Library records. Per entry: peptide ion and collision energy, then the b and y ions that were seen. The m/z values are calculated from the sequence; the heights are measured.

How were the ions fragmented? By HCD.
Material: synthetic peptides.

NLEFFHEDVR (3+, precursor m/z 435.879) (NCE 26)
{175.119, 5} y1
{228.134, 16} b2
{274.187, 26} y2
{328.162, 41} y5^2
{357.177, 3} b3
{389.214, 7} y3
{401.696, 43} y6^2
{475.230, 66} y7^2
{518.257, 28} y4
{539.751, 100} y8^2
{596.293, 26} y9^2
{655.316, 24} y5
{802.384, 12} y6
{949.453, 2} y7

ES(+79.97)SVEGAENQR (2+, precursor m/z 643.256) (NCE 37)
{175.119, 16} y1
{297.048, 2} b2
{303.178, 5} y2
{417.220, 18} y3
{546.263, 20} y4
{617.300, 17} y5
{674.322, 100} y6
{803.364, 91} y7
{902.433, 12} y8
{989.465, 6} y9

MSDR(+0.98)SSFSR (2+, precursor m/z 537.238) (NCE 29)
{175.119, 4} y1
{219.080, 23} b2
{262.151, 6} y2
{334.107, 11} b3
{370.688, 2} y6^2
{409.219, 9} y3
{428.201, 2} y7^2
{471.717, 3} y8^2
{491.192, 2} b4
{496.251, 25} y4
{583.283, 100} y5
{740.369, 11} y6
{855.396, 25} y7
{942.428, 25} y8

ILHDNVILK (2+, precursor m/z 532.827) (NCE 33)
{147.113, 38} y1
{227.175, 7} b2
{260.197, 28} y2
{364.234, 11} b3
{373.281, 6} y3
{419.743, 100} y7^2
{476.285, 28} y8^2
{479.261, 5} b4
{586.392, 8} y5
{593.304, 13} b5
{692.373, 62} b6
{701.419, 30} y6
{838.478, 43} y7
{951.562, 6} y8

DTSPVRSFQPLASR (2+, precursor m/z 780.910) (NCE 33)
{175.119, 10} y1
{217.082, 2} b2
{262.151, 2} y2
{333.188, 2} y3
{509.751, 2} b9^2
{543.325, 10} y5
{558.278, 2} b10^2
{629.357, 5} y11^2
{656.336, 3} b6
{671.383, 3} y6
{672.873, 4} y12^2
{723.397, 100} y13^2
{818.452, 4} y7
{890.437, 2} b8
{905.484, 11} y8
{1018.495, 11} b9
{1228.632, 2} b11
{1299.669, 2} b12
{1386.701, 2} b13

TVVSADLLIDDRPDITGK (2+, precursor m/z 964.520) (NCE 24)
{147.113, 15} y1
{201.123, 30} b2
{204.134, 17} y2
{300.192, 20} b3
{418.266, 39} y4
{573.288, 37} b6
{630.346, 31} y6
{678.380, 39} y12^2
{686.372, 24} b7
{786.447, 46} y7
{799.456, 31} b8
{814.928, 48} y15^2
{864.462, 100} y16^2
{901.474, 70} y8
{1016.501, 65} y9
{1129.585, 72} y10
{1142.594, 22} b11
{1242.669, 35} y11
{1355.753, 24} y12
{1510.775, 30} b14
{1628.849, 20} y15

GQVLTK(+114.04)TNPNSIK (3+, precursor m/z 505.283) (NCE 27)
{147.113, 21} y1
{186.087, 100} b2
{260.197, 6} y2
{279.666, 20} y5^2
{285.156, 33} b3
{347.229, 6} y3
{398.240, 5} b4
{508.280, 24} y8^2
{527.288, 4} b9^2
{558.325, 100} y5
{558.804, 60} y9^2
{615.346, 53} y10^2
{664.880, 63} y11^2
{672.367, 23} y6
{773.415, 28} y7
{1015.553, 7} y8
{1116.601, 12} y9

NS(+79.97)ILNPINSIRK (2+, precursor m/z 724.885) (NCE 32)
{147.113, 1} y1
{282.049, 6} b2
{303.214, 5} y2
{395.133, 5} b3
{414.259, 4} y7^2
{416.298, 2} y3
{471.280, 6} y8^2
{503.330, 7} y4
{508.217, 3} b4
{527.822, 2} y9^2
{584.364, 3} y10^2
{617.373, 11} y5
{622.260, 2} b5
{730.457, 5} y6
{827.510, 100} y7
{941.553, 58} y8
{1054.637, 45} y9
{1167.721, 2} y10

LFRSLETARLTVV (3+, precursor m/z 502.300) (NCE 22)
{118.086, 24} y1
{217.155, 4} y2
{373.713, 3} b6^2
{537.806, 1} b9^2
{594.348, 2} b10^2
{617.377, 1} b5
{622.870, 3} y11^2
{644.872, 30} b11^2
{658.425, 2} y6
{694.406, 100} b12^2
{696.404, 3} y12^2
{746.420, 1} b6
{759.472, 3} y7

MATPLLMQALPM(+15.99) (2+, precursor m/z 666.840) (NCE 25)
{166.053, 6} y1
{203.085, 2} b2
{263.106, 100} y2
{304.133, 4} b3
{376.190, 5} y3
{447.227, 1} y4
{514.269, 2} b5
{575.286, 6} y5
{627.353, 4} b6
{706.326, 3} y6
{758.394, 4} b7
{886.453, 2} b8
{957.490, 7} b9
{1029.547, 4} y9
{1070.574, 9} b10

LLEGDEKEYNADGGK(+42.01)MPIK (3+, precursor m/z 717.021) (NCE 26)
{147.113, 15} y1
{227.175, 36} b2
{356.218, 4} b3
{357.250, 16} y3
{386.723, 3} y7^2
{488.290, 8} y4
{528.266, 2} b5
{715.417, 4} y6
{746.877, 4} y13^2
{772.439, 30} y7
{811.398, 15} y14^2
{868.912, 4} y15^2
{887.466, 28} y8
{897.422, 40} y16^2
{914.447, 3} b8
{958.503, 12} y9
{961.944, 100} y17^2
{1018.486, 21} y18^2
{1072.546, 10} y10
{1077.510, 4} b9
{1191.553, 3} b10
{1235.609, 8} y11

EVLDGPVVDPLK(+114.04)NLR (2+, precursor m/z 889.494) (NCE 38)
{175.119, 5} y1
{229.118, 15} b2
{288.203, 2} y2
{402.246, 4} y3
{644.384, 4} y4
{757.468, 2} y5
{854.521, 100} y6
{969.548, 21} y7
{1068.616, 16} y8
{1167.684, 3} y9
{1264.737, 9} y10
{1321.759, 11} y11
{1436.786, 5} y12

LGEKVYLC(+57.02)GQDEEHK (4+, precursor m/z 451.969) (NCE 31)
{142.589, 4} y2^2
{147.113, 58} y1
{171.113, 16} b2
{284.172, 49} y2
{345.695, 6} b6^2
{413.214, 19} y3
{421.686, 17} y7^2
{428.250, 9} b4
{501.701, 75} y8^2
{527.319, 19} b5
{542.257, 31} y4
{558.243, 36} y9^2
{564.595, 28} y14^3
{639.775, 26} y10^2
{657.284, 78} y5
{689.309, 7} y11^2
{690.382, 89} b6
{753.356, 16} y12^2
{785.342, 15} y6
{803.466, 6} b7
{842.364, 100} y7
{1002.395, 35} y8